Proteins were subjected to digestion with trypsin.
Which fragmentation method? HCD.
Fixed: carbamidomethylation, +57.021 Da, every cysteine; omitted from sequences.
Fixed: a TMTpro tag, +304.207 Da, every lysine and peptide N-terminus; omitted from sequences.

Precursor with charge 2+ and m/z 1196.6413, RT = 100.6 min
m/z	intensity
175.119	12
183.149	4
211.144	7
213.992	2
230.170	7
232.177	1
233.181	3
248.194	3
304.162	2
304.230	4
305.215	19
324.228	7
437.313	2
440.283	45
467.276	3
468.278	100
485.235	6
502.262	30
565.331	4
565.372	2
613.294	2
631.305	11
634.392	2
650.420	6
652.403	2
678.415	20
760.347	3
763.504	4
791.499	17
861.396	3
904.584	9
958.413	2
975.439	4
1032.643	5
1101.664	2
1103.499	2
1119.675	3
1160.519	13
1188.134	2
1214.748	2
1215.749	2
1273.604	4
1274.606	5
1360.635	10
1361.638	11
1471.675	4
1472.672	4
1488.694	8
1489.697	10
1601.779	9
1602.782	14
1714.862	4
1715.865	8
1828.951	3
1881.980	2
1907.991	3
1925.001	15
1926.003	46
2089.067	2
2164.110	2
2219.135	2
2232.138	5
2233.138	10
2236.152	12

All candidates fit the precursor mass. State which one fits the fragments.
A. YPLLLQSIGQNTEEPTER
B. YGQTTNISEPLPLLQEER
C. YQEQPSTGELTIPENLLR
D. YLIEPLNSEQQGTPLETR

It is A, YPLLLQSIGQNTEEPTER. Matching the b and y ions to the spectrum gives 22 for A, 4 for B, 3 for C and 3 for D.

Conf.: near certain, 99%
Peak identities: 175.119 y1; 183.149 internal PL-CO; 211.144 internal PL; 304.162 y2; 305.215 intact tag; 324.228 internal PLL; 437.313 internal PLLL; 440.283 a1; 468.278 b1; 485.235 y4-NH3; 502.262 y4; 565.331 b2; 565.372 internal PLLLQ; 613.294 y5-H2O; 631.305 y5; 650.420 a3; 652.403 internal PLLLQS; 678.415 b3; 760.347 y6; 763.504 a4; 791.499 b4; 861.396 y7; 904.584 b5; 958.413 y8-NH3; 975.439 y8; 1032.643 b6; 1101.664 b7-H2O; 1103.499 y9; 1119.675 b7; 1160.519 y10; 1188.134 prec-NH3 2+; 1214.748 b8-H2O; 1215.749 b8-H2O isotope; 1273.604 y11; 1274.606 y11 isotope; 1360.635 y12; 1361.638 y12 isotope; 1471.675 y13-NH3; 1472.672 y13-NH3 isotope; 1488.694 y13; 1489.697 y13 isotope; 1601.779 y14; 1602.782 y14 isotope; 1714.862 y15; 1715.865 y15 isotope; 1925.001 y17